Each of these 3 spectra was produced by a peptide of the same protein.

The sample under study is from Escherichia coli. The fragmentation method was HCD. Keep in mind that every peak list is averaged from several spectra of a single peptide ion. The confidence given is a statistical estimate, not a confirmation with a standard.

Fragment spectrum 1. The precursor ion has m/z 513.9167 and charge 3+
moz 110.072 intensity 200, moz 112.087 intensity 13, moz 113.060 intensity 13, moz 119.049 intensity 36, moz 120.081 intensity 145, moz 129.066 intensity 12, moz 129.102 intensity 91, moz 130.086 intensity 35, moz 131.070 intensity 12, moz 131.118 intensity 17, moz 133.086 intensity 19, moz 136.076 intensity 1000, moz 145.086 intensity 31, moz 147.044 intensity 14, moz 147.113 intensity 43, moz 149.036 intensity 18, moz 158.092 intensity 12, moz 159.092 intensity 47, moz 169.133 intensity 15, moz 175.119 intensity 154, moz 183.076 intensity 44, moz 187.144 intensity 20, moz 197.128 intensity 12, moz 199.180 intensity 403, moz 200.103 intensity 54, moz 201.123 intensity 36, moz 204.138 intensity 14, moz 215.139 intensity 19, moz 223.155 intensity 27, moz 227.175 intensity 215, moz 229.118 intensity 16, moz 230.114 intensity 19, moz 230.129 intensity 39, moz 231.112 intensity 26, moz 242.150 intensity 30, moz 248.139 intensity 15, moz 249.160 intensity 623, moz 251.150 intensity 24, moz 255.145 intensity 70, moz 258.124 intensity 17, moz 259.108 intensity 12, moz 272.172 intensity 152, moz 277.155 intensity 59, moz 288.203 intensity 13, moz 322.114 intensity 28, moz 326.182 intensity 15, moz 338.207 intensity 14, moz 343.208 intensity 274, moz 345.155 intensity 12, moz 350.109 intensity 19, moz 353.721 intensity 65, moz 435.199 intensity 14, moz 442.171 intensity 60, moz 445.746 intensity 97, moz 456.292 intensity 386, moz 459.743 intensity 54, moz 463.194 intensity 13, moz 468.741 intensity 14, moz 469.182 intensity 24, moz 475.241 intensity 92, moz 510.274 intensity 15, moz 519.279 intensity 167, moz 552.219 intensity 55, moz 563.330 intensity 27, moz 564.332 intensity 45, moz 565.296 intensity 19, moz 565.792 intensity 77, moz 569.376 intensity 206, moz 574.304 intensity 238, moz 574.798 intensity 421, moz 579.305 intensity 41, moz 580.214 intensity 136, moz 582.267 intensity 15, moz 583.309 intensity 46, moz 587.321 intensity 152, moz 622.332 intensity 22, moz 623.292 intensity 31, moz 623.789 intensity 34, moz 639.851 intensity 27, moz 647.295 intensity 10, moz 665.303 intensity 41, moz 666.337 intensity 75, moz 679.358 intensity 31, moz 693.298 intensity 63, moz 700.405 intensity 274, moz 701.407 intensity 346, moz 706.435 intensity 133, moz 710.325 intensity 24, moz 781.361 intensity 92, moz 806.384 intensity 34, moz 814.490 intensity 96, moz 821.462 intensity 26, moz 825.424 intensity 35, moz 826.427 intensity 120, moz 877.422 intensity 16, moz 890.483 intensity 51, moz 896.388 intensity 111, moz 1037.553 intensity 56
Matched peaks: 175.119 = y1 | 272.172 = y2 | 343.208 = y3 | 456.292 = y4 | 569.376 = y5 | 706.435 = y6 | 353.721 = y6 2+ | 821.462 = y7 | 277.155 = b2 | 158.092 = y1-NH3 | 255.145 = y2-NH3 | 326.182 = y3-NH3 | 890.483 = y8-H3PO4 | 445.746 = y8-H3PO4 2+ | 1037.553 = y9-H3PO4 | 519.279 = y9-H3PO4 2+ | 583.309 = y10-H3PO4 2+ | 623.292 = y10-H2O 2+ | 623.789 = y10-NH3 2+ | 639.851 = y11-H3PO4 2+ | 249.160 = a2 | 199.180 = internal II-CO | 223.155 = internal HI-CO | 227.175 = internal II | 242.150 = internal IQ | 251.150 = internal HI | 110.072 = imm. H | 112.087 = imm. R-NH3 | 120.081 = imm. F | 136.076 = imm. Y
Best match: YIQFS[+79.9663]DHIIAPR, confident, 99%

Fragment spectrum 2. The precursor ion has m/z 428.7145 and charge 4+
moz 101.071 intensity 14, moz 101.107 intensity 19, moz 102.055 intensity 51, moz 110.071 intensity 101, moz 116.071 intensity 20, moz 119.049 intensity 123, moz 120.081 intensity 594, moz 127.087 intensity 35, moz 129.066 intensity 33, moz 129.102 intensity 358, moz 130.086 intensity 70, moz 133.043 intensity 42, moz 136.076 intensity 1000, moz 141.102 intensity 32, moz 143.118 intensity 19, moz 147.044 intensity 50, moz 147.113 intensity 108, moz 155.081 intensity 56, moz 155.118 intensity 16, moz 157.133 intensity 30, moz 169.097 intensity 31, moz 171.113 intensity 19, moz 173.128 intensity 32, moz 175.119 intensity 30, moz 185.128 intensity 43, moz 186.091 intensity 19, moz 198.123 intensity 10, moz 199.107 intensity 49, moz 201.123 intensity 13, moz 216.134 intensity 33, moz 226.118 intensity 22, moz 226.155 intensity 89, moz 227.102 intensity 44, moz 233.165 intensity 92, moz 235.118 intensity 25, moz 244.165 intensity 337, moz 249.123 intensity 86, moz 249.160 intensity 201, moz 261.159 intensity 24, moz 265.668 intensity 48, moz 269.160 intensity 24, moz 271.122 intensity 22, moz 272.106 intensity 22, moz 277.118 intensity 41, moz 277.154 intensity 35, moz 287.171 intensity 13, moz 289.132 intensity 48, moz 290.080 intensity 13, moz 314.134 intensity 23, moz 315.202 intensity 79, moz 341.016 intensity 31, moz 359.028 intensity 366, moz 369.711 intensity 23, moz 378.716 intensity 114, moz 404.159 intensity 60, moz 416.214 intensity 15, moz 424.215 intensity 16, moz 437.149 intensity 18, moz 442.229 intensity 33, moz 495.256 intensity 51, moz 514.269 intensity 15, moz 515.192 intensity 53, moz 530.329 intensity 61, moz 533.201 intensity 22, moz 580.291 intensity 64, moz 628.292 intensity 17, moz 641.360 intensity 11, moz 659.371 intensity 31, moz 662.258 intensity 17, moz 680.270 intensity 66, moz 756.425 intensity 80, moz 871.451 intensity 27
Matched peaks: 147.113 = y1 | 244.165 = y2 | 315.202 = y3 | 530.329 = y5 | 265.668 = y5 2+ | 659.371 = y6 | 756.425 = y7 | 378.716 = y7 2+ | 871.451 = y8 | 580.291 = y10 2+ | 277.154 = b2 | 129.102 = y1-H2O | 130.086 = y1-NH3 | 226.155 = y2-H2O | 641.360 = y6-H2O | 369.711 = y7-H2O 2+ | 249.160 = a2 | 141.102 = internal AP-CO | 169.097 = internal AP | 198.123 = internal SK-H2O | 199.107 = internal PE-CO | 216.134 = internal SK | 227.102 = internal PE | 233.165 = internal LF-CO | 249.123 = internal FE-CO | 261.159 = internal LF | 269.160 = internal SKA-H2O | 277.118 = internal FE | 287.171 = internal SKA | 289.132 = internal C[+57.0215]K | 290.080 = internal EC[+57.0215] | 314.134 = internal PES | 404.159 = internal C[+57.0215]KD | 416.214 = internal ESKA | 437.149 = internal FEC[+57.0215] | 442.229 = internal PESK | 533.201 = internal EC[+57.0215]KD | 101.107 = imm. K | 102.055 = imm. E | 120.081 = imm. F | 133.043 = imm. C(cam) | 136.076 = imm. Y
Best match: YLFEC[+57.0215]KDPESKAPK, confident, 99%

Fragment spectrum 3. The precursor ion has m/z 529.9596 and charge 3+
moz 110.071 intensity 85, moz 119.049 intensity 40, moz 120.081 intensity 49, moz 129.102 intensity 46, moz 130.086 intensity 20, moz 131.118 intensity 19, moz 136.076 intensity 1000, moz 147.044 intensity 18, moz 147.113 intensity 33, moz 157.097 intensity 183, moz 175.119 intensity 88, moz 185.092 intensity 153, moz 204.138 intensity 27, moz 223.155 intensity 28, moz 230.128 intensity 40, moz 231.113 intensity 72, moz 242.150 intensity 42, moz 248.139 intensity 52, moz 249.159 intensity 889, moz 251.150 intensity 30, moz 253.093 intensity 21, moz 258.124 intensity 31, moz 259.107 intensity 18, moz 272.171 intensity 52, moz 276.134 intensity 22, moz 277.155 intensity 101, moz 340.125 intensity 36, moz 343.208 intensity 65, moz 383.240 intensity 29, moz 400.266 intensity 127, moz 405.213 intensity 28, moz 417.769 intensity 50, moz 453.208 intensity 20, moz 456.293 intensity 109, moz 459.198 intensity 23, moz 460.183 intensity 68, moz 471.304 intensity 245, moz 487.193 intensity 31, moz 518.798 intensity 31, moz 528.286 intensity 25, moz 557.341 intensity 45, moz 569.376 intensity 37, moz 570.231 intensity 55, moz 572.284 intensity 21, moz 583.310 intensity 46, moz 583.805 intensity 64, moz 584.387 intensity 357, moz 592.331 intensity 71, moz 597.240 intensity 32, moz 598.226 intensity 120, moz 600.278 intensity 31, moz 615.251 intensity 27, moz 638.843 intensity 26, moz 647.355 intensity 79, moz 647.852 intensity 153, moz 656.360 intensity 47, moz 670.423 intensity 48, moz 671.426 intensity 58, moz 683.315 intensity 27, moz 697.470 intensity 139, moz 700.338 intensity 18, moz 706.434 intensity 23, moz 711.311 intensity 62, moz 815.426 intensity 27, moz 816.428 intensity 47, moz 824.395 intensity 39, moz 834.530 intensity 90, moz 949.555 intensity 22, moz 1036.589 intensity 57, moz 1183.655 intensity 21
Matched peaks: 147.113 = y1 | 400.266 = y3 | 471.304 = y4 | 584.387 = y5 | 697.470 = y6 | 834.530 = y7 | 417.769 = y7 2+ | 949.555 = y8 | 1036.589 = y9 | 518.798 = y9 2+ | 1183.655 = y10 | 592.331 = y10 2+ | 656.360 = y11 2+ | 277.155 = b2 | 405.213 = b3 | 129.102 = y1-H2O | 130.086 = y1-NH3 | 383.240 = y3-NH3 | 647.355 = y11-H2O 2+ | 647.852 = y11-NH3 2+ | 249.159 = a2 | 223.155 = internal HI-CO | 242.150 = internal IQ | 248.139 = internal QF-CO | 251.150 = internal HI | 253.093 = internal DH | 276.134 = internal QF | 340.125 = internal SDH | 453.208 = internal SDHI | 487.193 = internal FSDH | 110.071 = imm. H | 120.081 = imm. F | 136.076 = imm. Y
Best match: YIQFSDHIIAPRK, confident, 99%

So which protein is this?
Metal-binding protein ZinT (zinT, P76344).

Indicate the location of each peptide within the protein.
YLFECKDPESKAPK (147-160), YIQFSDHIIAPR (161-172), YIQFSDHIIAPRK (161-173).

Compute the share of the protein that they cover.
Sequence coverage is 12% (27 of 216 residues).